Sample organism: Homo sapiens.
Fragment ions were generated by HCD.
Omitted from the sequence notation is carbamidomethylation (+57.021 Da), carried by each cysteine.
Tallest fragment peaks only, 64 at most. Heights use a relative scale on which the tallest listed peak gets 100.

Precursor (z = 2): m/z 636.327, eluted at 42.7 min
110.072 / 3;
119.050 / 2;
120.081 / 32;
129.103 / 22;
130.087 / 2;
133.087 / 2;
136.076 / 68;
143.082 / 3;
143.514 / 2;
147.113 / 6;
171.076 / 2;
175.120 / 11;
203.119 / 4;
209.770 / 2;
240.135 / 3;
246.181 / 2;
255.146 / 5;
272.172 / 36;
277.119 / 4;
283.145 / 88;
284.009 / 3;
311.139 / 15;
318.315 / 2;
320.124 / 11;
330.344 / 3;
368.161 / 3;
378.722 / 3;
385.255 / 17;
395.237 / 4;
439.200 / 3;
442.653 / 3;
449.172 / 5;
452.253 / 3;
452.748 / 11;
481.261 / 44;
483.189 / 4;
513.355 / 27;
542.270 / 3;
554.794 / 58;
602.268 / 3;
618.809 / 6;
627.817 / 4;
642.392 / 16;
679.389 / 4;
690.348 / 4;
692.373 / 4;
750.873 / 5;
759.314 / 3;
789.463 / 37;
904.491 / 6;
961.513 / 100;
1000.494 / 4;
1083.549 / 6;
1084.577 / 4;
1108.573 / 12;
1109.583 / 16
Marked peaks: y3 +RIP 385.255, y4 +K 513.355, y5 +E 642.392, y6 +F 789.463, y6(2+) 395.237, y7 +D 904.491, y7(2+) 452.748, y8 +G 961.513, y8(2+) 481.261, y9 +F 1108.573, y9(2+) 554.794, b2 +YF 311.139, b3 +G 368.161, b4 +D 483.189, a2 283.145, parent-17(2+) 627.817, int FE 277.119, int FGD 320.124, imm F 120.081, imm Y 136.076
Rank 1: YFGDFEKRIP [fairly high, 95%]
Monoisotopic mass: 1270.6346 Da | Matched intensity: 74% | Cleavages seen: 7 of 9 | Protein: DNA polymerase beta (POLB, P06746) | Taxon: Homo sapiens | Residues whose order the peaks leave open: R8-P10